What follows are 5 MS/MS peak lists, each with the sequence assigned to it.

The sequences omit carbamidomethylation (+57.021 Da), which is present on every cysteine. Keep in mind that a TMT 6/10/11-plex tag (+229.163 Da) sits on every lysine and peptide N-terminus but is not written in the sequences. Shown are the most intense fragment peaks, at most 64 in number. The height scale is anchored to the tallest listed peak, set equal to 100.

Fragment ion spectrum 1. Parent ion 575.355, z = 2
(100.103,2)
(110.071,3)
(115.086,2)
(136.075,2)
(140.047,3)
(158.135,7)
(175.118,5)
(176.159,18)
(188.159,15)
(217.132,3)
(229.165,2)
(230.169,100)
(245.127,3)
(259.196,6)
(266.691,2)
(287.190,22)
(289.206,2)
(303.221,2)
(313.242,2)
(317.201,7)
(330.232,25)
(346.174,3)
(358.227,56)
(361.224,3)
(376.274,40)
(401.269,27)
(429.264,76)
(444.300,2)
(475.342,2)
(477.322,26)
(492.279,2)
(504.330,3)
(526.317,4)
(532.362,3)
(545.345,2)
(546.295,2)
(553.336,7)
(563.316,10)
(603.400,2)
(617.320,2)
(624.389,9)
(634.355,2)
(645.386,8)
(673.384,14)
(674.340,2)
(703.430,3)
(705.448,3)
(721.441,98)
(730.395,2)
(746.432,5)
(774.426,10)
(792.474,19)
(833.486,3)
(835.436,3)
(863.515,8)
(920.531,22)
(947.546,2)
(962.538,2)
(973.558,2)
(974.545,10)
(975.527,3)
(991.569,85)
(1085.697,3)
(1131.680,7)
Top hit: GAAPFTK (firm, 99%)
Modified residues: only the fixed ones | Calculated mass: 1148.6959 Da | Measured neutral mass: 1148.695 Da | Order not shown by the fragments: none
Labelled peaks:
(100.103,2) <none>
(110.071,3) <none>
(115.086,2) <none>
(136.075,2) <none>
(140.047,3) <none>
(158.135,7) <none>
(175.118,5) <none>
(176.159,18) <none>
(188.159,15) <none>
(217.132,3) <internal-PF-CO>
(229.165,2) <none>
(230.169,100) <intact tag>
(245.127,3) <internal-PF>
(259.196,6) <a1>
(266.691,2) <none>
(287.190,22) <b1>
(289.206,2) <none>
(303.221,2) <none>
(313.242,2) <none>
(317.201,7) <none>
(330.232,25) <a2>
(346.174,3) <internal-PFT>
(358.227,56) <b2>
(361.224,3) <y4^2+>
(376.274,40) <y1>
(401.269,27) <a3>
(429.264,76) <b3>
(444.300,2) <none>
(475.342,2) <none>
(477.322,26) <y2>
(492.279,2) <none>
(504.330,3) <none>
(526.317,4) <b4>
(532.362,3) <none>
(545.345,2) <none>
(546.295,2) <none>
(553.336,7) <none>
(563.316,10) <none>
(603.400,2) <none>
(617.320,2) <none>
(624.389,9) <y3>
(634.355,2) <none>
(645.386,8) <a5>
(673.384,14) <b5>
(674.340,2) <none>
(703.430,3) <y4-H2O>
(705.448,3) <none>
(721.441,98) <y4>
(730.395,2) <none>
(746.432,5) <a6>
(774.426,10) <b6>
(792.474,19) <y5>
(833.486,3) <none>
(835.436,3) <none>
(863.515,8) <y6>
(920.531,22) <none>
(947.546,2) <none>
(962.538,2) <none>
(973.558,2) <none>
(974.545,10) <none>
(975.527,3) <none>
(991.569,85) <none>
(1085.697,3) <none>
(1131.680,7) <none>

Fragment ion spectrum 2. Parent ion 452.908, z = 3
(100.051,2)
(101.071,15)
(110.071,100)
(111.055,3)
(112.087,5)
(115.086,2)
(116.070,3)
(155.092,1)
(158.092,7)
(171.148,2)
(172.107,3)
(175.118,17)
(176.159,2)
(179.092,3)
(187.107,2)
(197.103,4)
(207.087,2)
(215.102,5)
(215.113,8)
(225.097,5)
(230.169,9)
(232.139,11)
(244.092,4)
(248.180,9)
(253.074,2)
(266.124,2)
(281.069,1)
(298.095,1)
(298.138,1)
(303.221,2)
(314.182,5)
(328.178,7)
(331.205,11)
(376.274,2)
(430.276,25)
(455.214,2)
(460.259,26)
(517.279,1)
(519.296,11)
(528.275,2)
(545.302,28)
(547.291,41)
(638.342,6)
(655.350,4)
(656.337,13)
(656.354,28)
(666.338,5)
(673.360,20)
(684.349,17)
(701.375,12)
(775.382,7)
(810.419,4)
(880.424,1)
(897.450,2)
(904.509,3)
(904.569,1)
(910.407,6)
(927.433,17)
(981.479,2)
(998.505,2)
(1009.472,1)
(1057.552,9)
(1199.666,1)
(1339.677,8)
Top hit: TESHQDVVGR (firm, 99%)
Modified residues: only the fixed ones | Calculated mass: 1355.6996 Da | Measured neutral mass: 1355.702 Da | Order not shown by the fragments: T1-E2
Labelled peaks:
(100.051,2) <none>
(101.071,15) <Q immonium>
(110.071,100) <H immonium>
(111.055,3) <none>
(112.087,5) <R-NH3 immonium>
(115.086,2) <none>
(116.070,3) <none>
(155.092,1) <none>
(158.092,7) <y1-NH3>
(171.148,2) <none>
(172.107,3) <none>
(175.118,17) <y1>
(176.159,2) <none>
(179.092,3) <none>
(187.107,2) <internal-DV-CO>
(197.103,4) <internal-SH-CO>
(207.087,2) <internal-SH-H2O>
(215.102,5) <internal-DV>
(215.113,8) <y2-NH3>
(225.097,5) <internal-SH>
(230.169,9) <intact tag>
(232.139,11) <y2>
(244.092,4) <internal-QD>
(248.180,9) <none>
(253.074,2) <none>
(266.124,2) <internal-HQ>
(281.069,1) <none>
(298.095,1) <none>
(298.138,1) <none>
(303.221,2) <a1>
(314.182,5) <y3-NH3>
(328.178,7) <y6-H2O^2+>
(331.205,11) <y3>
(376.274,2) <none>
(430.276,25) <y4>
(455.214,2) <b6-H2O^2+>
(460.259,26) <b2>
(517.279,1) <none>
(519.296,11) <a3>
(528.275,2) <y5-NH3>
(545.302,28) <y5>
(547.291,41) <b3>
(638.342,6) <none>
(655.350,4) <y6-H2O>
(656.337,13) <y6-NH3>
(656.354,28) <a4>
(666.338,5) <b4-H2O>
(673.360,20) <y6>
(684.349,17) <b4>
(701.375,12) <none>
(775.382,7) <none>
(810.419,4) <y7>
(880.424,1) <y8-NH3>
(897.450,2) <y8>
(904.509,3) <none>
(904.569,1) <none>
(910.407,6) <b6-NH3>
(927.433,17) <b6>
(981.479,2) <none>
(998.505,2) <none>
(1009.472,1) <b7-NH3>
(1057.552,9) <none>
(1199.666,1) <none>
(1339.677,8) <none>

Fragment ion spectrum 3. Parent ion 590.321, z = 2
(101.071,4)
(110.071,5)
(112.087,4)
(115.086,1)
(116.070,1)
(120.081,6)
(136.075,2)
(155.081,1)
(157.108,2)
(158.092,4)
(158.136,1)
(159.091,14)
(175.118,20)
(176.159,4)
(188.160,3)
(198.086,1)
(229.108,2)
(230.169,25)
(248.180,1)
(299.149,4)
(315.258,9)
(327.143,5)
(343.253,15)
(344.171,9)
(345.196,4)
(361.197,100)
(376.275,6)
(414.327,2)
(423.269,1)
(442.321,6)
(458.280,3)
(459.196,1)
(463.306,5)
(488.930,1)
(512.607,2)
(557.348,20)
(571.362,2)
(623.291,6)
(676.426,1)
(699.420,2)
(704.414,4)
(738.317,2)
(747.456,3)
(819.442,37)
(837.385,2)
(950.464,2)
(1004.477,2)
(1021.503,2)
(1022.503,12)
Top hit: LVDFDWR (firm, 99%)
Modified residues: only the fixed ones | Calculated mass: 1178.6287 Da | Measured neutral mass: 1178.627 Da | Order not shown by the fragments: none
Labelled peaks:
(101.071,4) <none>
(110.071,5) <none>
(112.087,4) <R-NH3 immonium>
(115.086,1) <none>
(116.070,1) <none>
(120.081,6) <F immonium>
(136.075,2) <none>
(155.081,1) <none>
(157.108,2) <y1-H2O>
(158.092,4) <y1-NH3>
(158.136,1) <none>
(159.091,14) <W immonium>
(175.118,20) <y1>
(176.159,4) <none>
(188.160,3) <none>
(198.086,1) <none>
(229.108,2) <none>
(230.169,25) <intact tag>
(248.180,1) <none>
(299.149,4) <none>
(315.258,9) <a1>
(327.143,5) <none>
(343.253,15) <b1>
(344.171,9) <y2-NH3>
(345.196,4) <none>
(361.197,100) <y2>
(376.275,6) <none>
(414.327,2) <a2>
(423.269,1) <none>
(442.321,6) <b2>
(458.280,3) <none>
(459.196,1) <y3-NH3>
(463.306,5) <none>
(488.930,1) <none>
(512.607,2) <none>
(557.348,20) <b3>
(571.362,2) <none>
(623.291,6) <y4>
(676.426,1) <none>
(699.420,2) <none>
(704.414,4) <b4>
(738.317,2) <y5>
(747.456,3) <none>
(819.442,37) <b5>
(837.385,2) <y6>
(950.464,2) <none>
(1004.477,2) <none>
(1021.503,2) <none>
(1022.503,12) <none>

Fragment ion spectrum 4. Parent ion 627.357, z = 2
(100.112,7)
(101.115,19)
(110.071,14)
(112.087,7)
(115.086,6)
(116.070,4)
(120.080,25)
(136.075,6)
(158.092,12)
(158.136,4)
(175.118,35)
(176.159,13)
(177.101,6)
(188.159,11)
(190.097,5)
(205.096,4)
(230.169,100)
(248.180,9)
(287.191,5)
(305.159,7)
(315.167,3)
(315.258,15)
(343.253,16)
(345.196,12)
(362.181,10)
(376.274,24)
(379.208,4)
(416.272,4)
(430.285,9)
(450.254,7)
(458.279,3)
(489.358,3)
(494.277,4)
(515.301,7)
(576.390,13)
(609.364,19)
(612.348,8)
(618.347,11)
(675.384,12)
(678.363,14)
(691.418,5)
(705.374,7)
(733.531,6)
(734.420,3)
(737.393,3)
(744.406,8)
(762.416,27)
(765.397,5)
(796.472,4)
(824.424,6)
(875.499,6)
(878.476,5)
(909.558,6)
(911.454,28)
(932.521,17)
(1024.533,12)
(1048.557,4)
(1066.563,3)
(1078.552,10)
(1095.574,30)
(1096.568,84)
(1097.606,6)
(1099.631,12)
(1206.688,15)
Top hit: LSSSASLGFR (firm, 99%)
Modified residues: only the fixed ones | Calculated mass: 1252.6978 Da | Measured neutral mass: 1252.699 Da | Order not shown by the fragments: S4-A5
Labelled peaks:
(100.112,7) <none>
(101.115,19) <none>
(110.071,14) <none>
(112.087,7) <R-NH3 immonium>
(115.086,6) <none>
(116.070,4) <none>
(120.080,25) <F immonium>
(136.075,6) <none>
(158.092,12) <y1-NH3>
(158.136,4) <none>
(175.118,35) <y1>
(176.159,13) <none>
(177.101,6) <none>
(188.159,11) <none>
(190.097,5) <none>
(205.096,4) <none>
(230.169,100) <intact tag>
(248.180,9) <none>
(287.191,5) <none>
(305.159,7) <y2-NH3>
(315.167,3) <none>
(315.258,15) <a1>
(343.253,16) <b1>
(345.196,12) <none>
(362.181,10) <y3-NH3>
(376.274,24) <none>
(379.208,4) <y3>
(416.272,4) <none>
(430.285,9) <b2>
(450.254,7) <none>
(458.279,3) <none>
(489.358,3) <none>
(494.277,4) <none>
(515.301,7) <none>
(576.390,13) <none>
(609.364,19) <none>
(612.348,8) <none>
(618.347,11) <precursor-H2O^2+>
(675.384,12) <b5>
(678.363,14) <none>
(691.418,5) <none>
(705.374,7) <none>
(733.531,6) <none>
(734.420,3) <a6>
(737.393,3) <y7>
(744.406,8) <b6-H2O>
(762.416,27) <b6>
(765.397,5) <none>
(796.472,4) <none>
(824.424,6) <y8>
(875.499,6) <b7>
(878.476,5) <none>
(909.558,6) <none>
(911.454,28) <y9>
(932.521,17) <b8>
(1024.533,12) <none>
(1048.557,4) <none>
(1066.563,3) <none>
(1078.552,10) <none>
(1095.574,30) <none>
(1096.568,84) <none>
(1097.606,6) <none>
(1099.631,12) <none>
(1206.688,15) <none>

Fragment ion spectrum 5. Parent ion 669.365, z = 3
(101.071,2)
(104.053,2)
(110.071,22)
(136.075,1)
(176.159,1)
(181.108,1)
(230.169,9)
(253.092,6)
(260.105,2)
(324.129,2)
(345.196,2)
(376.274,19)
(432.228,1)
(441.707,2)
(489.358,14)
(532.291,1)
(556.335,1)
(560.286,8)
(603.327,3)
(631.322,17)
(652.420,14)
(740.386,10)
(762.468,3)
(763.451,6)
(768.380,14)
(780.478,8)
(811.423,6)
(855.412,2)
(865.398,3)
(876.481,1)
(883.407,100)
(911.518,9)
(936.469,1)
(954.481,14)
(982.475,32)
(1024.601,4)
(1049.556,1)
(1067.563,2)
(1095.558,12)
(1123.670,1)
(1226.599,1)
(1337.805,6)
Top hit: DSQAHDVLMQYLK (firm, 99%)
Modified residues: only the fixed ones | Calculated mass: 2005.0708 Da | Measured neutral mass: 2005.073 Da | Order not shown by the fragments: none
Labelled peaks:
(101.071,2) <Q immonium>
(104.053,2) <M immonium>
(110.071,22) <H immonium>
(136.075,1) <Y immonium>
(176.159,1) <none>
(181.108,1) <none>
(230.169,9) <intact tag>
(253.092,6) <internal-HD>
(260.105,2) <internal-MQ>
(324.129,2) <internal-AHD>
(345.196,2) <b1>
(376.274,19) <y1>
(432.228,1) <b2>
(441.707,2) <none>
(489.358,14) <y2>
(532.291,1) <a3>
(556.335,1) <none>
(560.286,8) <b3>
(603.327,3) <a4>
(631.322,17) <b4>
(652.420,14) <y3>
(740.386,10) <a5>
(762.468,3) <y4-H2O>
(763.451,6) <y4-NH3>
(768.380,14) <b5>
(780.478,8) <y4>
(811.423,6) <none>
(855.412,2) <a6>
(865.398,3) <b6-H2O>
(876.481,1) <none>
(883.407,100) <b6>
(911.518,9) <y5>
(936.469,1) <none>
(954.481,14) <a7>
(982.475,32) <b7>
(1024.601,4) <y6>
(1049.556,1) <none>
(1067.563,2) <a8>
(1095.558,12) <b8>
(1123.670,1) <y7>
(1226.599,1) <b9>
(1337.805,6) <none>

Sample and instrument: The sample derives from Nematostella vectensis. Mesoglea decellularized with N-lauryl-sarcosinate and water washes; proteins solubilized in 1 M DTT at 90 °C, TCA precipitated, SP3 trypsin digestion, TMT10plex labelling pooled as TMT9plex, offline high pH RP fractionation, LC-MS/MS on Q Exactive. Proteins were digested with trypsin. Note that the instrument was Q Exactive.